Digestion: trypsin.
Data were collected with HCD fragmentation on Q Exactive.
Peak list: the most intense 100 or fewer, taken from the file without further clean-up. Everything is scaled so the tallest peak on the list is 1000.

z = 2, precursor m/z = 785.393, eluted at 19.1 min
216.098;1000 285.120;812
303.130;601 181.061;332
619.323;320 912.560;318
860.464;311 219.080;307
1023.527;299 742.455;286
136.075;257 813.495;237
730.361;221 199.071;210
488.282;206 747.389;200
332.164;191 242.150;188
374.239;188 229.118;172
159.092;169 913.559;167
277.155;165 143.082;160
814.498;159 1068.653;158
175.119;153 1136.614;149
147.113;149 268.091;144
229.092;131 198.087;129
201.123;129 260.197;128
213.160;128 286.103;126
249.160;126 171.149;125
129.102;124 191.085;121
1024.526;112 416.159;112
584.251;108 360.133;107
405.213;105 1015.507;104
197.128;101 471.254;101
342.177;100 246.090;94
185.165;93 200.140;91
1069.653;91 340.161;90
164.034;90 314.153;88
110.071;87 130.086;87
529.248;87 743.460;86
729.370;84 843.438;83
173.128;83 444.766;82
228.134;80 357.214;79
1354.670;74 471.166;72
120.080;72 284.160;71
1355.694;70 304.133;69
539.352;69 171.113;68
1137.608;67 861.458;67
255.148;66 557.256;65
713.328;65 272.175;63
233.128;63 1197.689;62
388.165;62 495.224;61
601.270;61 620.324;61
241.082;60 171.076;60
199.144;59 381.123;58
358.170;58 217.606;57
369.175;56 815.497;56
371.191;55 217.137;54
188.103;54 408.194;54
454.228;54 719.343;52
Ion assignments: 147.11 is y1 +K, 260.20 is y2 +L, 374.24 is y3 +N, 488.28 is y4 +N, 619.32 is y5 +M, 860.46 is y7 +LQ, 1023.53 is y8 +Y, 1136.61 is y9 +L, 216.10 is b2 +SQ, 303.13 is b3 +S, 129.10 is y1-H2O, 130.09 is y1-NH3, 357.21 is y3-NH3, 471.25 is y4-NH3, 730.36 is y6-NH3, 843.44 is y7-NH3, 198.09 is b2-H2O, 199.07 is b2-NH3, 285.12 is b3-H2O, 286.10 is b3-NH3, 416.16 is b4-H2O, 529.25 is b5-H2O, 188.10 is a2, 191.09 is internal-SM-CO, 200.14 is internal-NL-CO, 219.08 is internal-SM, 228.13 is internal-NL, 229.09 is internal-NN, 242.15 is internal-LQ, 246.09 is internal-MN, 249.16 is internal-LY-CO, 277.16 is internal-LY, 314.15 is internal-SML-H2O, 332.16 is internal-SML, 342.18 is internal-NNL, 360.13 is internal-MNN, 405.21 is internal-YLQ, 408.19 is internal-MLY, 495.22 is internal-SMLY, 136.08 is Imm-Y, 304.13 is b3 M+1, 620.32 is y5 M+1, 1024.53 is y8 M+1, 1137.61 is y9 M+1
Likeliest peptide: SQSMLYLQMNNLK, probability 99%
Bonds covered: 10 of 12
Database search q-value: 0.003
Specificity: one end was not made by the enzyme
Order not fixed by the main ion series: S1-Q2, L7-Q8